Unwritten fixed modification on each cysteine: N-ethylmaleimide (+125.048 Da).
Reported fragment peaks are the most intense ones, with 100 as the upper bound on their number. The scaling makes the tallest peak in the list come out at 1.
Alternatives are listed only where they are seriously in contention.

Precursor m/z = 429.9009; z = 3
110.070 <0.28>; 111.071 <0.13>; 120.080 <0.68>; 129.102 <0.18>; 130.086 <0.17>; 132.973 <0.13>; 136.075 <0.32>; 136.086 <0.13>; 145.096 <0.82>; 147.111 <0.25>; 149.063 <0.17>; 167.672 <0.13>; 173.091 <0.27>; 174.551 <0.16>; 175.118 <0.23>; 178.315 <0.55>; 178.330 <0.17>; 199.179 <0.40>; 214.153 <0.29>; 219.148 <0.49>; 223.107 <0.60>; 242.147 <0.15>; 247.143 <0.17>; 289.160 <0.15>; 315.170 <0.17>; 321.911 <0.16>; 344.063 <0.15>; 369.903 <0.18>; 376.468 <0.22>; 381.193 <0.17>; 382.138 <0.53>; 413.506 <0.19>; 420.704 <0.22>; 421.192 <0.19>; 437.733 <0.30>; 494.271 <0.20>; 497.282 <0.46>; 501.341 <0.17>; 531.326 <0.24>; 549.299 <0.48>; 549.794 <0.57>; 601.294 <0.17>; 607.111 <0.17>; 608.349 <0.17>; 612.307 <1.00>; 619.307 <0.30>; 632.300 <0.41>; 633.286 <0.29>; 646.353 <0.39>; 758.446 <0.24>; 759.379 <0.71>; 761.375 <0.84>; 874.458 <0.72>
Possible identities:
1. TAQLIDDEVRK - 99%
Mods: none
Formula: C54H94N16O20
Calculated monoisotopic mass: 1286.6830 Da
Error: -1.7 ppm
Intensity explained: 34%
Cleavages seen: 7 of 10
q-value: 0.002
Observed mass: 1286.681 Da
Order taken from the database: T1-A2, E8-R10
Fragment assignments: y1-H2O = 129.10, y1-NH3 = 130.09, a2 = 145.10, y1 = 147.11, b2 = 173.09, y5-NH3^2 = 315.17, y6^2 = 381.19, y7^2 = 437.73, y8^2 = 494.27, y4 = 531.33, y9-H2O^2 = 549.30, y9-NH3^2 = 549.79, y5 = 646.35, y6 = 761.38, y7 = 874.46

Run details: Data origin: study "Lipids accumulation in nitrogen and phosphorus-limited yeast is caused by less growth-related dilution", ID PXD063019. Species listed for the study: Yarrowia lipolytica and Rhodotorula toruloides. Sample conditions: strain: IFO0880; material: cells; method: label-free data-dependent acquisition, Orbitrap Fusion Lumos. Digestion enzyme: trypsin. Fragmentation used: HCD.